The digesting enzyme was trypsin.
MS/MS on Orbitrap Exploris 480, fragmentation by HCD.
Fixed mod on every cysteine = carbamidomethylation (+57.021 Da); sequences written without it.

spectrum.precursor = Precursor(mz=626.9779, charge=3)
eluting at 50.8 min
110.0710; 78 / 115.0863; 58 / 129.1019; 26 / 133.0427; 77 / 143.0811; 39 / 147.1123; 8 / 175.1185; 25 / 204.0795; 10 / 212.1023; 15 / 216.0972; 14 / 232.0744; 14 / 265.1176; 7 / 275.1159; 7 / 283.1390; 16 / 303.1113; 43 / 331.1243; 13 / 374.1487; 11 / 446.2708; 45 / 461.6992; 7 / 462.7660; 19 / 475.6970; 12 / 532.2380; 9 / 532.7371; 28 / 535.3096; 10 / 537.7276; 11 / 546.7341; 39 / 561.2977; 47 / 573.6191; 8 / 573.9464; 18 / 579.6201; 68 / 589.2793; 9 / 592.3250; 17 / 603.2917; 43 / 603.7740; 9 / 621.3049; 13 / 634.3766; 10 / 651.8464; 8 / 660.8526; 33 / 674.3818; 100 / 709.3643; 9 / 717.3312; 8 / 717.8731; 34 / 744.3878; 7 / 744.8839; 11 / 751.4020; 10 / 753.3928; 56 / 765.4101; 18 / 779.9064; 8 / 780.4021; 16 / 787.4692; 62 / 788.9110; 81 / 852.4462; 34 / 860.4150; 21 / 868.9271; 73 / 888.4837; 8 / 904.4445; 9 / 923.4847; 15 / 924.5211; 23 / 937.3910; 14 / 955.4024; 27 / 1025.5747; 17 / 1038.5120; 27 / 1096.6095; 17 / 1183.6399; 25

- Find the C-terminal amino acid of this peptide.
  Arginine (R).

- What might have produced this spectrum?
  AACAANHSATHLLDSALR
Certainty: secure

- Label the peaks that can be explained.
  Imm-H	110.0710
a2+	115.0863
Imm-C(cam)	133.0427
b2+	143.0811
y1+	175.1185
int(AC-CO)	204.0795
int(AC)	232.0744
a3+	275.1159
b3+	303.1113
b4+	374.1487
y4+	446.2708
y8++	462.7660
b11-H2O++	537.7276
b11++	546.7341
y5+	561.2977
y16+++	579.6201
y11++	592.3250
precursor-NH3+++	621.3049
y12-H2O++	651.8464
y12++	660.8526
y6+	674.3818
y13-NH3++	709.3643
b14++	717.3312
y13++	717.8731
y14-H2O++	744.3878
y14-NH3++	744.8839
y14++	753.3928
y15-H2O++	779.9064
y15-NH3++	780.4021
y7+	787.4692
y15++	788.9110
y16-NH3++	860.4150
y16++	868.9271
y17++	904.4445
y8+	924.5211
b10-H2O+	937.3910
b10+	955.4024
y9+	1025.5747
y10+	1096.6095
y11+	1183.6399